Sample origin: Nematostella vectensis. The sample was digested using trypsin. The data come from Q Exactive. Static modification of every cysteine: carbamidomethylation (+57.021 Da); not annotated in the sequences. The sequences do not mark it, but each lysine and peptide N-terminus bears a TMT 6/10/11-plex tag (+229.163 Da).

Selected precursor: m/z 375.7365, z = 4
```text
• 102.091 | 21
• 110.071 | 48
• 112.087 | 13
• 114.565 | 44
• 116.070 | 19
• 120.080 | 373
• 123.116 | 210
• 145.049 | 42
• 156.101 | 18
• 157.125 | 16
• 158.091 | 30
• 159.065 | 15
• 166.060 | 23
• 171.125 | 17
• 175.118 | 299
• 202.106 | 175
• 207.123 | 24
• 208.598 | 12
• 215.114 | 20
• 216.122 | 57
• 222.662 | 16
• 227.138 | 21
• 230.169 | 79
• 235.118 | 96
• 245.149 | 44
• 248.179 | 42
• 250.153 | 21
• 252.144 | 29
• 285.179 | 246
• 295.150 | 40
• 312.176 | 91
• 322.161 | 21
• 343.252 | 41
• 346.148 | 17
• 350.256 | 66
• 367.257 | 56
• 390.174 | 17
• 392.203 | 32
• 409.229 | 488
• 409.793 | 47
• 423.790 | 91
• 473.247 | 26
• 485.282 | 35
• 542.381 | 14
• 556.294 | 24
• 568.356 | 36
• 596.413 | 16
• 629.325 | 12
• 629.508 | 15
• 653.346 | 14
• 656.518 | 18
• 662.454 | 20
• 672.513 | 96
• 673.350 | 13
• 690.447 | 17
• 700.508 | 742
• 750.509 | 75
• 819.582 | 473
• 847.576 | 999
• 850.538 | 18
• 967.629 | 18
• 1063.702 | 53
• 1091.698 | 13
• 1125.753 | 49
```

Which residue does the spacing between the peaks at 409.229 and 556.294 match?
Gap: 147.065 | Match: phenylalanine (F) | Residue mass: 147.068

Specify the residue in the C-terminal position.
Arginine, i.e. R.

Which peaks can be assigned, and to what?
175.12 (y1 +R) | 312.18 (y2 +H) | 409.23 (y3 +P) | 556.29 (y4 +F) | 653.35 (y5 +P) | 343.25 (b1 +I) | 700.51 (b2 +K) | 847.58 (b3 +F) | 1091.70 (b5 +PF) | 158.09 (y1-17) | 295.15 (y2-17) | 392.20 (y3-17) | 672.51 (a2) | 819.58 (a3) | 1063.70 (a5) | 207.12 (int(PH-28)) | 235.12 (int(PH)) | 110.07 (imm H) | 112.09 (imm R-17) | 120.08 (imm F) | 230.17 (cleaved tag)

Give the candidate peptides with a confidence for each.
IKFPFPHR - 99%

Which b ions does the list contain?
b1, b2, b3 and b5.

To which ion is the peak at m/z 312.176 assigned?
mz=312.176; ion=y2; description=the last 2 residues (HR), charge 1+

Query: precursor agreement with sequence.
Error -0.6 ppm vs. calculated m/z 375.7367.